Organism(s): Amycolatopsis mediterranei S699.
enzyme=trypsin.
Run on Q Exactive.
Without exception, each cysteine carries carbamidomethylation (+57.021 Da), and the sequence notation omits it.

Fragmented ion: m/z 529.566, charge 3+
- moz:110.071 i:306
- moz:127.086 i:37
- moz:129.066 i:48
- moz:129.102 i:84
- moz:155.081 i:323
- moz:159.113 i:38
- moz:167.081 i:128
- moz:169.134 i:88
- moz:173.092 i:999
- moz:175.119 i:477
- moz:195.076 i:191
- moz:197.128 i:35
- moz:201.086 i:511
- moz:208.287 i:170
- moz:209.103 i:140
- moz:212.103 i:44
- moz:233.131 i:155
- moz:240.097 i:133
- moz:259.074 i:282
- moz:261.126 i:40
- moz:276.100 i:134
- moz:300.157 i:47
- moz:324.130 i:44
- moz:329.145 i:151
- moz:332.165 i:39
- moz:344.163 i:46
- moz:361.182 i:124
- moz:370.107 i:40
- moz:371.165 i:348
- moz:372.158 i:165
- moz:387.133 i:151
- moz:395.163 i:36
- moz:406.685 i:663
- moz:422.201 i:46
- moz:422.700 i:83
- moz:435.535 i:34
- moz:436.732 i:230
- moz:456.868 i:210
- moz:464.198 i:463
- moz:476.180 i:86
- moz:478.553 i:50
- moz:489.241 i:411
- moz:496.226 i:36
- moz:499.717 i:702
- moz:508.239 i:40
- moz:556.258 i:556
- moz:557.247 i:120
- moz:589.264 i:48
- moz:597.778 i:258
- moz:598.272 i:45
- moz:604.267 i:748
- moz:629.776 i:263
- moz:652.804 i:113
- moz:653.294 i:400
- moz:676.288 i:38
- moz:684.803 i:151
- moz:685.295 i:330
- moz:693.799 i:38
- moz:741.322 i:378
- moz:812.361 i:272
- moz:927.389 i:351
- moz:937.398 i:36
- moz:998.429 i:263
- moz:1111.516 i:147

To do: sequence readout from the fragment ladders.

Charge 3+ and m/z 529.566 put the neutral mass of the precursor at 1585.676 Da.

The y series is read from the C-terminus and starts from water plus a proton (19.018):
y1 175.119: +156.101 = R
y 361.182: +186.063 = a gap, perhaps W, or A + D, or E + G
y 489.241: +128.059 = Q
y 604.267: +115.026 = D
y 741.322: +137.055 = H
y 812.361: +71.039 = A
y 927.389: +115.028 = D
y 998.429: +71.040 = A
y 1111.516: +113.087 = L/I
MH+ - last y ion: 475.17 = a gap, not read here

b ions in order from the N-terminus, measured from a proton (1.007):
b2 201.086: +200.079 = a gap, perhaps A + E
b3 329.145: +128.059 = Q
b4 476.180: +147.035 = M(+15.99)
b5 589.264: +113.084 = L/I

These steps get as far as <200.079>QM(+15.99)LADAHDQ<186.063>R, leaving the gaps open. Mass does not tell L from I, so L stands for either.

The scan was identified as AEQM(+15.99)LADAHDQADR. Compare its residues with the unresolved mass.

Gap 200.079 -> AE (200.080)
Gap 186.063 -> AD (186.064)
Whole peptide: calculated 1585.679 Da, measured 1585.676.

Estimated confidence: high
Matched peaks:
110.071  imm. H
173.092  a2+
175.119  y1+
201.086  b2+
209.103  int(AH)
233.131  int(M(+15.99)L-CO)
261.126  int(M(+15.99)L)
276.100  int(QM(+15.99))
300.157  int(LAD)
324.130  int(DAH)
329.145  b3+
332.165  int(M(+15.99)LA)
361.182  y3+
371.165  y6++
406.685  y7++
464.198  y8++
476.180  b4+
489.241  y4+
499.717  y9++
556.258  y10++
589.264  b5+
597.778  y11-CH4SO++
604.267  y5+
629.776  y11++
684.803  y12-H2O++
685.295  y12-NH3++
693.799  y12++
741.322  y6+
812.361  y7+
927.389  y8+
998.429  y9+
1111.516  y10+